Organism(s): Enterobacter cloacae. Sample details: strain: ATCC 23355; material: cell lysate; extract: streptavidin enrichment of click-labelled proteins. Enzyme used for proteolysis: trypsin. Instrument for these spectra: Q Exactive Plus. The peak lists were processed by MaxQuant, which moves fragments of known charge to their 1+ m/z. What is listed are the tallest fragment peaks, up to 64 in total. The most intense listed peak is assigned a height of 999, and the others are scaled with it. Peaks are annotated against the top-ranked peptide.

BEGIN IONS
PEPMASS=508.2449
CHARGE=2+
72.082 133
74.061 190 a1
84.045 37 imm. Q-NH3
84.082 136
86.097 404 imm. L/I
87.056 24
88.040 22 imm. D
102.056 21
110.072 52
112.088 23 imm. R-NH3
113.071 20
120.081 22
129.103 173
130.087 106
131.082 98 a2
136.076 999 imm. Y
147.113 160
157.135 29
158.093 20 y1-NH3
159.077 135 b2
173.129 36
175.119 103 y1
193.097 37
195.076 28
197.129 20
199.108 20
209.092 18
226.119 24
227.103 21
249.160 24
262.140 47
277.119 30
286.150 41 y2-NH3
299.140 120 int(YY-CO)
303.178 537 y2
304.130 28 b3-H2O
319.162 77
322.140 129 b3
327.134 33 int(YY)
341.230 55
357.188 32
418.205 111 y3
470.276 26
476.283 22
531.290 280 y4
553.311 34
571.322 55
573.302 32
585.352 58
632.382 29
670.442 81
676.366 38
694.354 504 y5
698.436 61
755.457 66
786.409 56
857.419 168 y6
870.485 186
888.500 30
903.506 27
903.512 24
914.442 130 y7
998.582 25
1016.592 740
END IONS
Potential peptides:
#1 TGYYLDQR	99%
Matched intensity: 58% | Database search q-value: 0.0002 | From protein: Ribosomal RNA large subunit methyltransferase I (rlmI, A0A4Q2E6P0) | Residues: 202-209 | Species: Enterobacter cloacae | Observed mass: 1014.475 Da | Order not shown by the fragments: none